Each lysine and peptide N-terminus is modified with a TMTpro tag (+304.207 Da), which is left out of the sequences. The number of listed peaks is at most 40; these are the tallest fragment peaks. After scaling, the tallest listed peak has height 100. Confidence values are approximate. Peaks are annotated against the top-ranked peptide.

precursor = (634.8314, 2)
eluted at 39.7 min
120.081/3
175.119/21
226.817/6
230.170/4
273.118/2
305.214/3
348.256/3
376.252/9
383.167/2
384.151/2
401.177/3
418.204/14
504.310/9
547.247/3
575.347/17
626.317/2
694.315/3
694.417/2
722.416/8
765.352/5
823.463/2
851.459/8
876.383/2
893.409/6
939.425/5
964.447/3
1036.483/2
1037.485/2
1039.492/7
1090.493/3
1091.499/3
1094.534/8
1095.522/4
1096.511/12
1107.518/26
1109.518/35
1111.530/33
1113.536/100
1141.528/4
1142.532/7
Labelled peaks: imm F 120.08 | y1 175.12 | y2-17 273.12 | cleaved tag 305.21 | a1 348.26 | b1 376.25 | y3-17 401.18 | y3 418.20 | b2 504.31 | y4 547.25 | b3 575.35 | p-17^2 626.32 | y5 694.32 | a4 694.42 | b4 722.42 | y6 765.35 | a5 823.46 | b5 851.46 | y7-17 876.38 | y7 893.41 | b7 1094.53
Putative IDs:
* AQAFEQDR | 0.99
Chemical formula: C48[13C]7H86N14[15N]2O18
Calculated mass: 1267.6482 Da
Bonds covered: 6 of 7
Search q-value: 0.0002
Observed mass: 1267.648 Da

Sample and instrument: Digestion of the proteins employed trypsin. Instrument of acquisition: Orbitrap Fusion Lumos.